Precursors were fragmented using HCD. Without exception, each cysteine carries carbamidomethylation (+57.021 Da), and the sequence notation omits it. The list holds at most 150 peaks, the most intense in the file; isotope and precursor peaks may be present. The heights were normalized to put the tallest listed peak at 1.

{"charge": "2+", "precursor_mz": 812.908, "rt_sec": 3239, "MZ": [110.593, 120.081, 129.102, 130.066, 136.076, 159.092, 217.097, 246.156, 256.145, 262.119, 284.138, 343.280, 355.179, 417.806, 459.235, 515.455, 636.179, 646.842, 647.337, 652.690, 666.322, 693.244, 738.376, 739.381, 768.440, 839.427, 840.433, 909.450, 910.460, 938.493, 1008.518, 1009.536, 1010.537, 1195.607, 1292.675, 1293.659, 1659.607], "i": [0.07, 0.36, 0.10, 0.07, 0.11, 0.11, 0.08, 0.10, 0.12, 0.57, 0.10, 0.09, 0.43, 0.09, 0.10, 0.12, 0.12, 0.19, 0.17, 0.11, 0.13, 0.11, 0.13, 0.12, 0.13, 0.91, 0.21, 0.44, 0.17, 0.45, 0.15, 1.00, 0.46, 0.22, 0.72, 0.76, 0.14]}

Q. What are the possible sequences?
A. FNAPWAVTSLYEAR [almost certain, 99%]

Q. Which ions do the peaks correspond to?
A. 120.081 -> imm. F, 136.076 -> imm. Y, 159.092 -> imm. W, 246.156 -> y2+, 256.145 -> internal PW-CO, 262.119 -> b2+, 284.138 -> internal PW, 355.179 -> internal APW, 646.842 -> y11++, 738.376 -> y6+, 739.381 -> y6+ isotope, 839.427 -> y7+, 840.433 -> y7+ isotope, 938.493 -> y8+, 1009.536 -> y9+, 1010.537 -> y9+ isotope, 1195.607 -> y10+, 1292.675 -> y11+

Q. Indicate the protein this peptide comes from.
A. Cholinesterase (BCHE, P06276), residues 255 to 268.

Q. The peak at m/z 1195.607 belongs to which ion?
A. m/z: 1195.607 | Ion: y10+ | Description: the last 10 residues (WAVTSLYEAR), charge 1+

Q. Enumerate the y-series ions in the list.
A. y2, y6, y7, y8, y9, y10 and y11.

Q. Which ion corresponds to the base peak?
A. Ion y9+ is the peak at m/z 1009.536: the last 9 residues (AVTSLYEAR), charge 1+.